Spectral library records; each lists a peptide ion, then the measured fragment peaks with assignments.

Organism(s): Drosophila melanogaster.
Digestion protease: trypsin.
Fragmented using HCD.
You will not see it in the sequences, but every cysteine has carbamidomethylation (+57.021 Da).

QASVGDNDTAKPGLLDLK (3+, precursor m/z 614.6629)
101.072=69[a1]  102.056=27  113.108=28  120.082=126  127.087=26  129.098=35  129.103=562[y1-18]  130.087=169[y1-17]
141.103=44  147.113=302[y1]  154.098=80  155.082=155  159.114=416  171.141=27  171.150=1000  172.109=135[a2]
182.093=92[b2-18]  183.077=75[b2-17]  187.109=213  199.145=286  200.104=90[b2]  200.140=41  201.088=67  209.507=110
209.527=414  209.538=190  230.078=30  230.115=47  240.135=51[int. ASV-18]  242.187=55[y2-18]  258.146=161[int. ASV]  260.198=428[y2]
268.167=132[int. PGL]  269.125=70[b3-18]  270.109=63[b3-17]  276.156=56  286.177=38  287.135=35[b3]  303.385=33  303.406=111
323.172=126  341.183=92  350.184=27  369.178=43[b4-17]  375.225=71[y3]  381.251=41[int. PGLL]  387.189=46  402.127=28[int. GDND]
423.225=81  450.272=41  488.310=42[y4]  496.278=120[int. PGLLD]  503.176=30  540.244=36[b6-18]  570.293=29  574.213=61
598.286=27  608.658=31[parent-18^3]  624.374=30  629.803=51  642.865=49[y12^2]  657.327=49  658.415=36[y6]  700.879=38
712.377=33  720.379=28[y14-17^2]  728.889=188[y14^2]  729.837=105  737.461=45[y7-18]  755.470=560[y7]  769.312=81[b8-18]  778.925=28
779.879=29  782.883=53[b16-18^2]  786.366=48  814.389=47  821.940=41[y16^2]  822.894=351  852.351=33  872.427=49
883.392=26  883.563=84[y8]  901.394=111  923.391=29  924.381=27  941.398=77[b10-18]  954.600=79[y9]  1025.534=26
1029.495=108  1055.649=59[y10]  1069.501=42[b11-18]  1140.531=39  1157.551=57  1197.578=117  1258.604=127  1296.638=26
1383.682=27  1387.639=44  1458.680=41  1498.673=33
Confidence: near certain, 99%

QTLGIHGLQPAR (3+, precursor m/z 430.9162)
101.072=116[a1]  110.072=605[Imm-H]  112.077=91  120.082=367  129.103=211  130.087=529  136.076=45  140.071=125
141.066=32  143.119=80  147.114=153  157.098=246  158.093=45[y1-17]  159.077=72  167.082=26  171.114=27
172.109=28[y3^2]  173.129=100  175.076=37  175.087=28  175.108=499  175.120=343[y1]  183.114=32  184.109=60
185.093=287  185.166=54  186.125=31  187.145=50  195.088=70  201.124=53  202.120=28[a2]  203.104=333
210.080=32  212.104=58[b2-18]  212.140=72  213.088=42[b2-17]  213.161=56  215.140=29  240.135=31  243.135=31
246.157=34[y2]  253.130=37  260.198=29  280.164=43  284.162=108  290.162=66  300.156=79  303.391=63
303.413=29  308.175=83[int. GIH]  316.681=80[b6-18^2]  317.220=198  325.199=29[y3-18]  326.186=81[y3-17]  343.210=418[y3]  345.191=104[b7-18^2]
365.195=35[int. GIHG]  369.226=275  381.208=42[y7-17^2]  382.210=130[b4-18]  383.194=28[b4-17]  385.245=54[int. TLGI]  389.721=340[y7^2]  399.225=97
399.741=185  413.241=30  424.912=46[parent-18^3]  428.252=50  436.231=41[int. HGLQ]  443.227=34  446.263=197[y8^2]  450.285=37
453.259=34[y4-18]  454.242=62[y4-17]  457.256=28  467.300=84  471.269=116[y4]  474.774=110  478.280=32  484.316=50
495.296=133[b5-18]  501.316=40  512.311=33  531.317=49[y10^2]  559.347=589  572.356=46  584.354=162[y5]  590.297=75
606.340=32  624.348=49[y6-17]  641.376=628[y6]  658.416=1000  689.377=28[b7-18]  690.360=68[b7-17]  737.365=40  741.457=25
759.465=244  769.449=26  778.435=140[y7]  803.444=41[b8-17]
Confidence: near certain, 99%